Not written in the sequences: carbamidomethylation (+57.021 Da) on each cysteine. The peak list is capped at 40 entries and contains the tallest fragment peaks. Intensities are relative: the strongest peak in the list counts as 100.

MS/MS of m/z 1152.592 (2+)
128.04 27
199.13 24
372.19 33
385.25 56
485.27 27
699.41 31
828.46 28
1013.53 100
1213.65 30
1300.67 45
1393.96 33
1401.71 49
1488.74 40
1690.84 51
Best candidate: SLGNIETTSTSTVGQESNLPLR
Reliability: 99%
Molecular formula: C95H162N28O38; Theoretical neutral mass: 2303.1605 Da; Share of listed intensity explained: 85%; Bond coverage: 11 of 21; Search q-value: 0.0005; Protein match: Hydroperoxide lyase (hpl, Q8L6G1); Residues: 49-70; Observed mass: 2303.169 Da; Stretches of unproven order: S1-N4, T12-V13, G14-Q15, S17-L19, P20-R22
Ion assignments: 372.19 [b4]; 385.25 [y3]; 485.27 [b5]; 699.41 [y6]; 828.46 [y7]; 1013.53 [y9]; 1213.65 [y11]; 1300.67 [y12]; 1401.71 [y13]; 1488.74 [y14]; 1690.84 [y16]

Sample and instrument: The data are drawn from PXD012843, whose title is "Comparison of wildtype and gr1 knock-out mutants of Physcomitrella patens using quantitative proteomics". The sample analysed here came from Physcomitrium patens. The sample: material: protonema; treatment: high light; time: 1 h; mixed genotypes: wild type background (plastid roGFP2 sensor line) and gr1 knockout. The enzyme used for digestion was trypsin. Acquired on Q Exactive with HCD.